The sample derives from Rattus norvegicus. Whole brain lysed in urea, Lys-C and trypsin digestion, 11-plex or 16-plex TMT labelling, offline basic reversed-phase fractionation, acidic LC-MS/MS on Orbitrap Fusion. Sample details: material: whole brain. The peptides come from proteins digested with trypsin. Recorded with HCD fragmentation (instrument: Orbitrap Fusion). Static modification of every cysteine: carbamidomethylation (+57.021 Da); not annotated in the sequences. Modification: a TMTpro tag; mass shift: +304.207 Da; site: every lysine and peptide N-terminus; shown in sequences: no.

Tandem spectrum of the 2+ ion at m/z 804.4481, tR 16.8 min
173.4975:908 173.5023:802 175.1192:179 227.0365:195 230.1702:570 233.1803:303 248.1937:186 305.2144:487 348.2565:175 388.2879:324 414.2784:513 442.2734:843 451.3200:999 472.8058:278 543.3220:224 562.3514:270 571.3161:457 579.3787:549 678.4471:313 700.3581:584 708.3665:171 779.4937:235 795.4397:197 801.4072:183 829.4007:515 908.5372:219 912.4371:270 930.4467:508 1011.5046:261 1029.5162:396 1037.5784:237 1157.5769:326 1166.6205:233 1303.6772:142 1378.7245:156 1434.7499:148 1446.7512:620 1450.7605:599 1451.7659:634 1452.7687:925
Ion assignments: 451.3200 (y1 +K), 579.3787 (y2 +Q), 678.4471 (y3 +V), 779.4937 (y4 +T), 908.5372 (y5 +E), 1037.5784 (y6 +E), 1166.6205 (y7 +E), 442.2734 (b1 +H), 571.3161 (b2 +E), 700.3581 (b3 +E), 829.4007 (b4 +E), 930.4467 (b5 +T), 1029.5162 (b6 +V), 1157.5769 (b7 +Q), 562.3514 (y2-NH3), 912.4371 (b5-H2O), 1011.5046 (b6-H2O), 414.2784 (a1), 543.3220 (a2), 801.4072 (a4), 795.4397 (parent-H2O(2+)), 305.2144 (tag ion)
Possible sequences:
#1 HEEETVQK (prob. 99%)
Mods: only the fixed ones; Theoretical neutral mass: 1606.8812 Da; Share of listed intensity explained: 55%; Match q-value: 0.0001; Precursor neutral mass: 1606.882 Da